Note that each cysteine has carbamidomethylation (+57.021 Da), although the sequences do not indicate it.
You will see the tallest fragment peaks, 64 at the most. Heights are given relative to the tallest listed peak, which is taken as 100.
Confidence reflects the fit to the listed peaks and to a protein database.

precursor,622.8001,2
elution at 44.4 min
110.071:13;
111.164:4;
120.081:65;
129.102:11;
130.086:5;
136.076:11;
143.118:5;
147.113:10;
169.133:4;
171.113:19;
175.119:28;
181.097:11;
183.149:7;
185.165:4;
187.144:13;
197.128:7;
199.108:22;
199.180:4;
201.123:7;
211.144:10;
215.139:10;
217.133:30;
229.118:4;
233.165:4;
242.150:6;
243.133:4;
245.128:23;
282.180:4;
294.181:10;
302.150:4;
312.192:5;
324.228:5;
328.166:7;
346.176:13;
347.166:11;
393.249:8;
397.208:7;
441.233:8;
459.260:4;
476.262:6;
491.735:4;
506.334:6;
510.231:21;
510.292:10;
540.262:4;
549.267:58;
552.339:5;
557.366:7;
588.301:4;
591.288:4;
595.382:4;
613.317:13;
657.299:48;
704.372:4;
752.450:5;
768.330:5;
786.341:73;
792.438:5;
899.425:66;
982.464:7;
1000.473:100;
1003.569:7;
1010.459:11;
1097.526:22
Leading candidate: FPTLEFYGDR
Probability: 0.99
Modifications: none
Formula: C59H81N13O17
Calculated mass: 1243.5873 Da
Precursor error: -1.4 ppm
Share of listed intensity explained: 77%
Bonds covered: 8 of 9
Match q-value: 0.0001
From protein: Lipid/polyisoprenoid-binding YceI-like domain-containing protein (C0Q91_23005, A0A126Y9Q5)
Residues: 197-206
Protein's organism: Streptomyces albidoflavus
Observed mass: 1243.586 Da
Residues the ladder does not order: G8-D9
Peak labels: {"120.081": "imm. F", "136.076": "imm. Y", "171.113": "internal PT-CO", "175.119": "y(1)", "181.097": "internal PT-H2O", "187.144": "internal TL-CO", "197.128": "internal TL-H2O", "199.108": "internal PT", "215.139": "internal TL", "217.133": "a(2)", "243.133": "internal LE", "245.128": "b(2)", "294.181": "internal PTL-H2O", "312.192": "internal PTL", "328.166": "b(3)-H2O", "346.176": "b(3)", "347.166": "y(3)", "441.233": "internal PTLE", "459.260": "b(4)", "491.735": "y(8)-H2O++", "510.231": "y(4)", "540.262": "y(9)-H2O++", "549.267": "y(9)++", "588.301": "b(5)", "657.299": "y(5)", "768.330": "y(6)-H2O", "786.341": "y(6)", "899.425": "y(7)", "982.464": "y(8)-H2O", "1000.473": "y(8)", "1097.526": "y(9)"}

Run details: enzyme=trypsin. Fragment spectra were generated by HCD and measured on Orbitrap Exploris 480.